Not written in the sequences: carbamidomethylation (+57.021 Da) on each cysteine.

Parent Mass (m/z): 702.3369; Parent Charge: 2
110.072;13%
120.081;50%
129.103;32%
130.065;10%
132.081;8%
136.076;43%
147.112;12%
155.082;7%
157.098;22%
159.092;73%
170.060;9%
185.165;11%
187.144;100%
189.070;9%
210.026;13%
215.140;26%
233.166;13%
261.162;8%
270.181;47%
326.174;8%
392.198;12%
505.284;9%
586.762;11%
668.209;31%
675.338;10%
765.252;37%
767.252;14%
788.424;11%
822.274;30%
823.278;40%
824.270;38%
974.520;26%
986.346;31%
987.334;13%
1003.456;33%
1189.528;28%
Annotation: 129.103 (y1-H2O), 136.076 (imm. Y), 147.112 (y1), 159.092 (imm. W), 187.144 (a2), 215.140 (b2), 392.198 (y3), 505.284 (y4), 586.762 (y9-NH3++), 1003.456 (y8), 1189.528 (y9)
Call: TLWGDYYINMK
Chance of being right: 99%
Modified residues: none; Formula: C66H94N14O18S; Calculated monoisotopic mass: 1402.6591 Da; Backbone bonds with an ion: 5 of 10; Observed mass: 1402.659 Da; Stretches of unproven order: T1-L2, G4-Y7, N9-M10

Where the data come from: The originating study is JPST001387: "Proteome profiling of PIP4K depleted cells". This one is from Homo sapiens. Conditions of this sample: strain: U2OS; material: cells. The digesting enzyme was trypsin. Which instrument? Q Exactive.